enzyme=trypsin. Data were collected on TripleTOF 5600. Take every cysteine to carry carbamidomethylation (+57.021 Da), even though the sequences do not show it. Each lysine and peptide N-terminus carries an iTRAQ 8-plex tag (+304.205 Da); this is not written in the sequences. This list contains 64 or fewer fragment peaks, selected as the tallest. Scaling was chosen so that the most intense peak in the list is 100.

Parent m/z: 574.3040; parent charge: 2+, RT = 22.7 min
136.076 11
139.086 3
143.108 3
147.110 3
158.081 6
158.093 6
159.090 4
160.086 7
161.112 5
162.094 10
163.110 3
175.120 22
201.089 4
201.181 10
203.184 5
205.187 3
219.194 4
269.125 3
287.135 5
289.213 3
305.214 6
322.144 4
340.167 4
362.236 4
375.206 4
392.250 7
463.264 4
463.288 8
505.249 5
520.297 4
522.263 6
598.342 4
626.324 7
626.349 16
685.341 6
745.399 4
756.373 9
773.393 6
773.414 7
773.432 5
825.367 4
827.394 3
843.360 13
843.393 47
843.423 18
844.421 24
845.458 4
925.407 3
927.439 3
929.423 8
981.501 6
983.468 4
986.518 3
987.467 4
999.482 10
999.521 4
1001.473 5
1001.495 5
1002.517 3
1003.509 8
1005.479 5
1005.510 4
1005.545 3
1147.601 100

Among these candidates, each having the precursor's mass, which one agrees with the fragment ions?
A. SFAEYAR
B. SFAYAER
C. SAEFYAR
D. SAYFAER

D fits best.

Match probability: 98%
Peak labels:
imm Y: 136.076
y1-NH3: 158.093
y1: 175.120
y2-NH3: 287.135
tag ion: 305.214
y3: 375.206
b1: 392.250
b2: 463.288
y4-NH3: 505.249
y4: 522.263
a3: 598.342
b3: 626.349
y5: 685.341
y6: 756.373
b4: 773.414